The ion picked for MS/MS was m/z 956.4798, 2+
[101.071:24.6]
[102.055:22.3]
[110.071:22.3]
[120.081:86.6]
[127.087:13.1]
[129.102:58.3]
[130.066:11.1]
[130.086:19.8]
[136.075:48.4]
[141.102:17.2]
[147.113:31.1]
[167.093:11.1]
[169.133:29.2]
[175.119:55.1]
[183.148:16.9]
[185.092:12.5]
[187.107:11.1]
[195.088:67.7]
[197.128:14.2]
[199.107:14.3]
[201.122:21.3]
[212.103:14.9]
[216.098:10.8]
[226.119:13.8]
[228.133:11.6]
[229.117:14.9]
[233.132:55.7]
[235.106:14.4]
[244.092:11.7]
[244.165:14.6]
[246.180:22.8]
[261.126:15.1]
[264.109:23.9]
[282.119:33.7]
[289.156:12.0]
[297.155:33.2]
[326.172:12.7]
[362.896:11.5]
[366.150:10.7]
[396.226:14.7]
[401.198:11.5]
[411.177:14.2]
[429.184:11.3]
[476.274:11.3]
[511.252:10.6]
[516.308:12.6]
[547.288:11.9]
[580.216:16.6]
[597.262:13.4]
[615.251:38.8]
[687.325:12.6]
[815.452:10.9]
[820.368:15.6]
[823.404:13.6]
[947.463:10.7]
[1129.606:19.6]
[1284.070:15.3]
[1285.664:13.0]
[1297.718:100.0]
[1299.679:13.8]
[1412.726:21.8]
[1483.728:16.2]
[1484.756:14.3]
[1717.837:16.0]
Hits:
- GHSFADPASNLGLEDIIR: secure, 99%
Formula: C83H130N24O28
Precursor mass error: -1.9 ppm
Share of listed intensity explained: 41%
Source protein: Nuclear receptor corepressor 1 (NCOR1, O75376)
Residues whose order the peaks leave open: G1-H2, P7-A8, S9-L11, G12-E14, D15-I17
Fragment annotation: 102.06: imm(E), 110.07: imm(H), 120.08: imm(F), 167.09: a2, 175.12: y1, 195.09: b2, 264.11: b3-18, 282.12: b3, 411.18: b4-18, 429.18: b4, 516.31: y4, 615.25: b6, 815.45: y7, 947.46: parent-18^2, 1129.61: y10, 1297.72: y12, 1412.73: y13, 1717.84: y16

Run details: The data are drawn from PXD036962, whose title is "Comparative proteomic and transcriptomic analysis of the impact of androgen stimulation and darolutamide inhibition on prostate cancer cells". Source organism: Homo sapiens. The sample: strain: VCaP; material: prostate cancer cell line. Enzymatic digestion was performed using trypsin. Which instrument and fragmentation? Q Exactive Plus and HCD.